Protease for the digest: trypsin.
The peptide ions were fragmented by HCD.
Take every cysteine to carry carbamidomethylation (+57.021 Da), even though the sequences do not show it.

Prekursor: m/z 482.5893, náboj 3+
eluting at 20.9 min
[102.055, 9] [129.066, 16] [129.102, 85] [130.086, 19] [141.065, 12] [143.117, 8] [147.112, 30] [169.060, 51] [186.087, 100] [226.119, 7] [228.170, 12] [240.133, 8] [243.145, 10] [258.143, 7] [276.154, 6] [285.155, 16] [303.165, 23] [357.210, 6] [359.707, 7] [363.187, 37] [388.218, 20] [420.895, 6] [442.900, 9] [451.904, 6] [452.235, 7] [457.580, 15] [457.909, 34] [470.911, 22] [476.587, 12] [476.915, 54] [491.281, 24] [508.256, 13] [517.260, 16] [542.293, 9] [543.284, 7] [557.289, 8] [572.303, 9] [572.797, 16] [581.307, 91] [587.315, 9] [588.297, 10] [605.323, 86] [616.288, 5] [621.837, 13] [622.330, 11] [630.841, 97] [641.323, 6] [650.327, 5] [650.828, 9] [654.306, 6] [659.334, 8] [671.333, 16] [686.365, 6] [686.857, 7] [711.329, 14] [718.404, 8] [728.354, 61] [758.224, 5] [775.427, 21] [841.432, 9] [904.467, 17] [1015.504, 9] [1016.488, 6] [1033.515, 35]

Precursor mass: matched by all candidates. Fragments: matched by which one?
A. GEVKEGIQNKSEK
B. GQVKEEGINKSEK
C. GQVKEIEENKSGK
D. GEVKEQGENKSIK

Final answer: B, GQVKEEGINKSEK. Series b and y, matched ions: 10 for A, 22 for B, 10 for C and 9 for D.

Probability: 99%
Assigned peaks: 186.087 (b2+); 630.841 (y11++); 581.307 (y10++); 605.323 (y5+); 129.102 (y1-H2O+); 728.354 (b7+); 476.915 (p-NH3+++); 169.060 (b2-NH3+); 363.187 (y3+); 1033.515 (y9+); 147.112 (y1+); 491.281 (y4+); 303.165 (y5++); 775.427 (y7+); 388.218 (y7++); 130.086 (y1-NH3+); 904.467 (y8+); 517.260 (y9++); 572.797 (y10-NH3++); 671.333 (b6+); 285.155 (b3+); 711.329 (b7-NH3+); 508.256 (y9-H2O++); 621.837 (y11-H2O++); 228.170 (internal VK); 476.587 (p-H2O+++); 622.330 (y11-NH3++); 243.145 (internal NK); 588.297 (y5-NH3+); 572.303 (y10-H2O++); 102.055 (Imm-E); 542.293 (b5+); 587.315 (y5-H2O+); 1015.504 (y9-H2O+); 841.432 (b8+); 718.404 (y6+); 359.707 (y6++); 258.143 (y2-H2O+); 357.210 (internal VKE); 654.306 (b6-NH3+); 276.154 (y2+); 1016.488 (y9-NH3+); 420.895 (y11+++); 641.323 (b12-H2O++); 650.327 (b12++)